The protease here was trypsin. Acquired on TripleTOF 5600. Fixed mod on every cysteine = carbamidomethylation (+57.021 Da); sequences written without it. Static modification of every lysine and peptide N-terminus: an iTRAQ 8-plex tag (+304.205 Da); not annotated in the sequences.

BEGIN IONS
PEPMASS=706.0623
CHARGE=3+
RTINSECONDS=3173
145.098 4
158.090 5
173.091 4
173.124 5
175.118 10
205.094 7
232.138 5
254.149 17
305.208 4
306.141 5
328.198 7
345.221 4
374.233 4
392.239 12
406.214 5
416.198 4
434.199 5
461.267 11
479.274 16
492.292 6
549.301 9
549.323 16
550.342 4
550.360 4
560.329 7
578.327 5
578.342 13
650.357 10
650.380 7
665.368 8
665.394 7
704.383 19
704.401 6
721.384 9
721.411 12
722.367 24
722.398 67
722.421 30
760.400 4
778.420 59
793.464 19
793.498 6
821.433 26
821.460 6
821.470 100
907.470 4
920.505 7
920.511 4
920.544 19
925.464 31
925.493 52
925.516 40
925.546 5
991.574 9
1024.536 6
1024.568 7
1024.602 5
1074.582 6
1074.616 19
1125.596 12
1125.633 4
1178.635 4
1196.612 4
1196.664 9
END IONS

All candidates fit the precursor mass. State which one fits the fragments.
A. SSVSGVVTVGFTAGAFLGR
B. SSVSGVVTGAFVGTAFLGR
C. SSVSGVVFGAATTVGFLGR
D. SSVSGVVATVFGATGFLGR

Answer: D

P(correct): 99%
Identified fragments:
* 145.098 = int(AT-CO)
* 158.090 = y1-NH3
* 173.091 = int(AT)
* 175.118 = y1
* 232.138 = y2
* 328.198 = y3-NH3
* 345.221 = y3
* 392.239 = b1
* 461.267 = b2-H2O
* 479.274 = b2
* 492.292 = y4
* 549.323 = y5
* 550.342 = a3
* 560.329 = b3-H2O
* 578.342 = b3
* 650.357 = y6
* 665.368 = b4
* 704.383 = b5-H2O
* 721.411 = y7
* 722.398 = b5
* 760.400 = y8-H2O
* 778.420 = y8
* 821.470 = b6
* 907.470 = y9-H2O
* 920.544 = b7
* 925.493 = y9
* 991.574 = b8
* 1024.568 = y10
* 1074.616 = b9-H2O
* 1125.596 = y11
* 1178.635 = y12-H2O
* 1196.664 = y12